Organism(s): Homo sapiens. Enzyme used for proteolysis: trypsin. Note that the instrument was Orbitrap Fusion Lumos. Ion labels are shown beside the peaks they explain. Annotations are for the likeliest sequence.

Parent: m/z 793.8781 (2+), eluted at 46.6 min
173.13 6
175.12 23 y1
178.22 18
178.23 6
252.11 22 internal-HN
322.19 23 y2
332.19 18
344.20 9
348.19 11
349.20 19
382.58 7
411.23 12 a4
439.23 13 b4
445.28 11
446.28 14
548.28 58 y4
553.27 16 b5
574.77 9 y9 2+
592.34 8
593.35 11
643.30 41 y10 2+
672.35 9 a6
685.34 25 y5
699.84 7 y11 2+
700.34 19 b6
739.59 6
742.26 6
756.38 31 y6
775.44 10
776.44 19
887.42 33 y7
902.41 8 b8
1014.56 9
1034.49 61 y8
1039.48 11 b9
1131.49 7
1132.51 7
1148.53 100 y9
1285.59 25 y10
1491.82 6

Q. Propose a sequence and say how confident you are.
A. TSIHNFMAHPEFR
Conf.: firm, 99%

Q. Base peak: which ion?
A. The peak at m/z 1148.53 comes from y9, that is, the last 9 residues (NFMAHPEFR), charge 1+.

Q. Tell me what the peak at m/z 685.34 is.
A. It is y5 at m/z 685.34: the last 5 residues (HPEFR), charge 1+.

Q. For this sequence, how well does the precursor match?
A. Theory gives m/z 793.8803; the error is then -2.7 ppm.